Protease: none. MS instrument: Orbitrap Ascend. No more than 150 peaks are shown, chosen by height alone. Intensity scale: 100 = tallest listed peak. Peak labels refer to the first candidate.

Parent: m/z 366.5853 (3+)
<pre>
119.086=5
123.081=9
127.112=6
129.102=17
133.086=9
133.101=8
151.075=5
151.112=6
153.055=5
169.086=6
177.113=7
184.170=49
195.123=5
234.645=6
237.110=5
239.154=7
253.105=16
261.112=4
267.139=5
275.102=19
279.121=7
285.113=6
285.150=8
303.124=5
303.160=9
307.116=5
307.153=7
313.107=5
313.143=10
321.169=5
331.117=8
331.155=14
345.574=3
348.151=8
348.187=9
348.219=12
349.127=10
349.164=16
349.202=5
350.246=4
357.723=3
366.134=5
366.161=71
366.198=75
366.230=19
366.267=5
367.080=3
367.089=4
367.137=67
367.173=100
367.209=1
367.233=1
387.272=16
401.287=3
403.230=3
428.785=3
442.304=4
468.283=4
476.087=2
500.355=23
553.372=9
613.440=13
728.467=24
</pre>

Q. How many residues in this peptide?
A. The peptide is 9 residues long.

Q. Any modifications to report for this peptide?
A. No modification to report.

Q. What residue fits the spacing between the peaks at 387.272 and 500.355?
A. Measured gap 113.083 versus residue mass 113.084: a match to leucine or isoleucine (L/I).

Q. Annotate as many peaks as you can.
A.
b4-NH3++	234.645
y3+	387.272
y7++	428.785
b4-NH3+	468.283
y4+	500.355
y5+	613.440
y6+	728.467

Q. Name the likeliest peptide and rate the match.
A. {"KLKDLIRLV": "99%"}

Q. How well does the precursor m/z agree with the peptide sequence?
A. Expected m/z 366.5850; deviation +0.8 ppm.

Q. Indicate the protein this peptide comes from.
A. 2'-5'-oligoadenylate synthase 2 (OAS2, P29728), residues 538 to 546.